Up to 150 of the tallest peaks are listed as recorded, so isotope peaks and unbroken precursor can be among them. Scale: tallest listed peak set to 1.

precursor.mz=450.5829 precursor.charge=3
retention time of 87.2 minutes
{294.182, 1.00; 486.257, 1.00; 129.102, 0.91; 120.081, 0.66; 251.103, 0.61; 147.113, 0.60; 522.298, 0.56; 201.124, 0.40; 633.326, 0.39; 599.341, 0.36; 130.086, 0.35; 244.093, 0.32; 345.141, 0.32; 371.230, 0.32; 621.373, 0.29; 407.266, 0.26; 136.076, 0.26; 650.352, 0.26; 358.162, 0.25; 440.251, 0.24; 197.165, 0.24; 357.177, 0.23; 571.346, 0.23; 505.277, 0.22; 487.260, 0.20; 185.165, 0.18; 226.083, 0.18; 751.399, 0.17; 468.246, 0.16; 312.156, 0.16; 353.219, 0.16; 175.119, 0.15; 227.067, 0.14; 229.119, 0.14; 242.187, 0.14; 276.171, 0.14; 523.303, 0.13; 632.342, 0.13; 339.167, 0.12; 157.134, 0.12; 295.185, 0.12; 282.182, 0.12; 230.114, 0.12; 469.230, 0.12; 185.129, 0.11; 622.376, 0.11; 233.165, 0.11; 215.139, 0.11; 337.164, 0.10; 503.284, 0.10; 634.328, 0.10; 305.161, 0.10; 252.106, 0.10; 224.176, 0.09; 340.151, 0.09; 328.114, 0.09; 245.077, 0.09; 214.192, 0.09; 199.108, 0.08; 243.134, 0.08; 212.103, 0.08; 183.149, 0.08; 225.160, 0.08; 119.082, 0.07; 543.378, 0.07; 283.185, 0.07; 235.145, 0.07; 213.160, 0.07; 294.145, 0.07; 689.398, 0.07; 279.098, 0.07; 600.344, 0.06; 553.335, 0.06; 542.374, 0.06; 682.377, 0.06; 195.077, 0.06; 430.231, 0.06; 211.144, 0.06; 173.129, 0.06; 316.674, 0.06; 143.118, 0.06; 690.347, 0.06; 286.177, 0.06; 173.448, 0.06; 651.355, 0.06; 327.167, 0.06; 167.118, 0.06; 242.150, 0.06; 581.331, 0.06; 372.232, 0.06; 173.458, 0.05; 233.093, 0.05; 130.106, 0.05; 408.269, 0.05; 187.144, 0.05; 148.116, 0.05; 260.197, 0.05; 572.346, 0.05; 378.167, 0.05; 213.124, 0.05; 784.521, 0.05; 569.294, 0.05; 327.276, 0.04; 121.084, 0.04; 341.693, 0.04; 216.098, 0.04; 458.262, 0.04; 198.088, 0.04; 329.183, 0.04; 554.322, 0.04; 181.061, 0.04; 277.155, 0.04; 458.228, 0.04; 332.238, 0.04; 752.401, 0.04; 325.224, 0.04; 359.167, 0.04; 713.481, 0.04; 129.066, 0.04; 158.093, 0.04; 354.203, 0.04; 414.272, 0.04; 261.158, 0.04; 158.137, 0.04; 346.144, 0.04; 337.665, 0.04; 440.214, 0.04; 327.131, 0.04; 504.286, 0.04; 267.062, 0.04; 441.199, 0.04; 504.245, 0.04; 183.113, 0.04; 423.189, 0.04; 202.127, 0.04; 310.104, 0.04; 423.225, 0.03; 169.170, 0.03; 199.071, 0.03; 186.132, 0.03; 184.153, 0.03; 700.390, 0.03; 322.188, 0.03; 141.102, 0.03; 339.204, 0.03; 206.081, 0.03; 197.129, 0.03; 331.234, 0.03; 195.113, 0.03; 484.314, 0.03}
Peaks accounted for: y1 = 147.113, y2 = 294.182, y3 = 407.266, y4 = 522.298, y5 = 650.352, y6 = 751.399, b2 = 242.187, b3 = 371.230, b4 = 486.257, b5 = 599.341, b6 = 700.390, y1-H2O = 129.102, y1-NH3 = 130.086, y2-H2O = 276.171, y2-NH3 = 277.155, y4-H2O = 504.286, y5-H2O = 632.342, y5-NH3 = 633.326, y5-H2O^2 = 316.674, b2-H2O = 224.176, b2-NH3 = 225.160, b3-H2O = 353.219, b3-NH3 = 354.203, b4-H2O = 468.246, b4-NH3 = 469.230, b5-H2O = 581.331, b6-H2O = 682.377, b6-H2O^2 = 341.693, a2 = 214.192, a4 = 458.262, a5 = 571.346, internal-IT-CO = 187.144, internal-IT-H2O = 197.129, internal-DI-CO = 201.124, internal-TQ-H2O = 212.103, internal-IT = 215.139, internal-QD-CO = 216.098, internal-ED-H2O = 227.067, internal-DI = 229.119, internal-TQ = 230.114, internal-IF-CO = 233.165, internal-LE = 243.134, internal-QD = 244.093, internal-ED = 245.077, internal-IF = 261.158, internal-TQD-H2O = 327.131, internal-LED-H2O = 340.151, internal-TQD = 345.141, internal-QDI = 357.177, internal-LED = 358.162, internal-DITQ = 458.228, internal-QDIF = 504.245, F immonium = 120.081, F immonium isotope = 121.084, y1-H2O isotope = 130.106, y1 isotope = 148.116, internal-DI-CO isotope = 202.127, y2 isotope = 295.185, internal-TQD isotope = 346.144, internal-LED isotope = 359.167, b3 isotope = 372.232, y3 isotope = 408.269, b4 isotope = 487.260, y4 isotope = 523.303, a5 isotope = 572.346, b5 isotope = 600.344, y5-NH3 isotope = 634.328, y5 isotope = 651.355, y6 isotope = 752.401
Top hit: KLEDITQDIFK
Conf.: almost certain, 99%
Elemental formula: C61H100N14O20
Mass error: +2.2 ppm
Explained intensity: 65%
Backbone bonds with an ion: 9 of 10
Protein match: Adenylate kinase (adk, Q8RE31)
Position in protein: 198-208
Order taken from the database: K1-L2

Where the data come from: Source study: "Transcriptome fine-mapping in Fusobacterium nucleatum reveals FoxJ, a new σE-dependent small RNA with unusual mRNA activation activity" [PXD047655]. Biological source: Fusobacterium nucleatum subsp. nucleatum ATCC 23726. Recorded for this sample: strain: ATCC 23726; material: cells; genome: NZ_CP028109.1. Digested with trypsin. Note that the data were acquired on Orbitrap Fusion with HCD fragmentation.